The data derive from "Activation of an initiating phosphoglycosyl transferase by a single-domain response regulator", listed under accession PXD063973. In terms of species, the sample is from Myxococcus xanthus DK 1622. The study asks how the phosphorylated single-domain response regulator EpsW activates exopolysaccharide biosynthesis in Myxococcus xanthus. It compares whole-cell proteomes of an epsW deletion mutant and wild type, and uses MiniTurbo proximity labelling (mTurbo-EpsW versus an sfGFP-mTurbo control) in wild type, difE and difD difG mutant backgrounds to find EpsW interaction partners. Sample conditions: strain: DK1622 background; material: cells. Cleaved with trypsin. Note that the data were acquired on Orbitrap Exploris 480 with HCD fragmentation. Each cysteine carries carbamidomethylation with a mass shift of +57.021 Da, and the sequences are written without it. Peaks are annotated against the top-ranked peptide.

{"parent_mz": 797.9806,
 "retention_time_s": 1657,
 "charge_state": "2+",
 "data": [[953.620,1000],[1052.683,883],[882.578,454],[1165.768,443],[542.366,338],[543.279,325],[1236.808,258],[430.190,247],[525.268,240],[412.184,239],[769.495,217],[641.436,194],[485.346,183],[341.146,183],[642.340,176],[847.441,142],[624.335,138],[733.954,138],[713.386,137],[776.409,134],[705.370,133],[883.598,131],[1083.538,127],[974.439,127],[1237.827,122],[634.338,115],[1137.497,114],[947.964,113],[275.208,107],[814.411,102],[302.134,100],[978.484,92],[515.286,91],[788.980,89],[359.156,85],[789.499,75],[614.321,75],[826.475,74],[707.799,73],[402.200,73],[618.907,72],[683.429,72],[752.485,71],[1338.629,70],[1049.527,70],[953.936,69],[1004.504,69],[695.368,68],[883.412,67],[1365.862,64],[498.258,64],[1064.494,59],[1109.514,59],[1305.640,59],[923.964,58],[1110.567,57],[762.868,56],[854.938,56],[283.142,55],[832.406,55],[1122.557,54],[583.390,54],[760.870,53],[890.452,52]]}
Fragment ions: 275.208 is y2, 302.134 is internal ATE, 341.146 is b4-H2O, 359.156 is b4, 402.200 is a5, 412.184 is b5-H2O, 430.190 is b5, 485.346 is y4, 515.286 is a6, 525.268 is b6-H2O, 542.366 is y5, 543.279 is b6, 583.390 is y11²⁺, 618.907 is y12²⁺, 624.335 is b7-H2O, 641.436 is y6, 642.340 is b7, 683.429 is y13²⁺, 695.368 is b8-H2O, 713.386 is b8, 733.954 is y14²⁺, 769.495 is y7, 788.980 is p-H2O²⁺, 826.475 is b9, 882.578 is y8, 953.620 is y9, 1052.683 is y10, 1165.768 is y11, 1236.808 is y12, 1365.862 is y13
Best match: GATEALVALQVGPLKK
Match confidence: 99%
Other contenders: none found
PTMs: none | Chemical formula: C72H127N19O21 | Calculated monoisotopic mass: 1593.9454 Da | Precursor mass error: +0.8 ppm | Matched intensity: 70% | Cleavages seen: 12 of 15 | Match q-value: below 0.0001 | Protein match: DUF2169 domain-containing protein (MXAN_7132, Q1CWH8) | Residues: 105-120 | Observed mass: 1593.947 Da